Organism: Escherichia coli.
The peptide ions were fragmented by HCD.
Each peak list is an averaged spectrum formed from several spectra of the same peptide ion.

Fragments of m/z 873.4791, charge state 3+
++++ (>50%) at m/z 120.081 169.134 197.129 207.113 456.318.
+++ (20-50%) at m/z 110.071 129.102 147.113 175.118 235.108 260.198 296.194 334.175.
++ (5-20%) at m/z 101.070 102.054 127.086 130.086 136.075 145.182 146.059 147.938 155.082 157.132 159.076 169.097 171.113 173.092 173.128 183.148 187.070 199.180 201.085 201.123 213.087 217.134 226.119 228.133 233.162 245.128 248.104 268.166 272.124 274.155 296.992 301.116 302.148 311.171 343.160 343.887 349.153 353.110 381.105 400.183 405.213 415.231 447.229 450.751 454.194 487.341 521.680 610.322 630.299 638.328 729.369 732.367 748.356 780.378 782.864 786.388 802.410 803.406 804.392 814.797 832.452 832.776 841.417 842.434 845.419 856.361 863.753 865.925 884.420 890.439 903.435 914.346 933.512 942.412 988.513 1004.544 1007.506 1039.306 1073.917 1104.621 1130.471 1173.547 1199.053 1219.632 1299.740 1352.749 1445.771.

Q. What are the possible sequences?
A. SFVAQGVDAIFIAPVVATGW[+3.9949]EPVLK
Estimated confidence: 99%

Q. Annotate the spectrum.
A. imm F (120.081), y4 (456.318), a2 (207.113), b2 (235.108), y1 (147.113), y2 (260.198), internal PVV (296.194), b3 (334.175), y1-H2O (129.102), y7 (832.452), y9 (1004.544), internal APV (268.166), b4 (405.213), y12 (1299.740), y1-NH3 (130.086), y8 (933.512), b10 (988.513), internal GVDA (343.160), internal QGVD (400.183), imm Q (101.070), imm E (102.054), b8 (804.392), internal GVD (272.124), y13-H2O (1352.749), internal DAIF (447.229), b8-H2O (786.388), internal TGW[+3.9949] (349.153)